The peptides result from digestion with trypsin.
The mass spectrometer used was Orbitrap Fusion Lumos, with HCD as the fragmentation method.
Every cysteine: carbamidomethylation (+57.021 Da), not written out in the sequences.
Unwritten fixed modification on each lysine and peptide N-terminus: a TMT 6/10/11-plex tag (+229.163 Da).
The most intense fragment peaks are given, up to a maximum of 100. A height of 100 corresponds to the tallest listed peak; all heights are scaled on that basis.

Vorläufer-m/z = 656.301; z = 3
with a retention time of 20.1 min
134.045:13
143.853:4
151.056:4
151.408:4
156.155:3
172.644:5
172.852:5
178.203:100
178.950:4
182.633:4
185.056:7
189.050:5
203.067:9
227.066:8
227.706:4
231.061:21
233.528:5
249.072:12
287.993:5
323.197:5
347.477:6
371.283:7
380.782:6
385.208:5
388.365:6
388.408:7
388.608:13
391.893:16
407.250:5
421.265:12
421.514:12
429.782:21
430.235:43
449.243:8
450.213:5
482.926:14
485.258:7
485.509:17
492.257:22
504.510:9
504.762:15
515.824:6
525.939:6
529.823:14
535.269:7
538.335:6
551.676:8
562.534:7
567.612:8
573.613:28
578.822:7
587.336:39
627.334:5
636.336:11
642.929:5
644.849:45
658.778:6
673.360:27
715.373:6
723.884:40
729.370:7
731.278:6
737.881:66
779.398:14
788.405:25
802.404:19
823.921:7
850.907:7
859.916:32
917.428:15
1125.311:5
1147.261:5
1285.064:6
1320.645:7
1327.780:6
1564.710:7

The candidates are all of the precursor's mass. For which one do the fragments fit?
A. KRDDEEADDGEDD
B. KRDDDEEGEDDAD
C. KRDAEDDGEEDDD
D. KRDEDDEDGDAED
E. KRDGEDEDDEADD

KRDAEDDGEEDDD, listed as C. Series b and y, matched ions: 5 for A, 3 for B, 11 for C, 3 for D and 6 for E.

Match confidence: confident, 99%
Peaks accounted for: 737.881 -> b9(2+) | 644.849 -> b7(2+) | 587.336 -> b6(2+) | 859.916 -> b11(2+) | 673.360 -> b8(2+) | 429.782 -> b3(2+) | 231.061 -> y2-H2O | 802.404 -> b10(2+) | 917.428 -> b12(2+) | 529.823 -> b5(2+) | 134.045 -> y1 | 249.072 -> y2 | 421.265 -> b3-NH3(2+) | 636.336 -> b7-NH3(2+) | 850.907 -> b11-H2O(2+) | 729.370 -> b9-NH3(2+) | 578.822 -> b6-NH3(2+)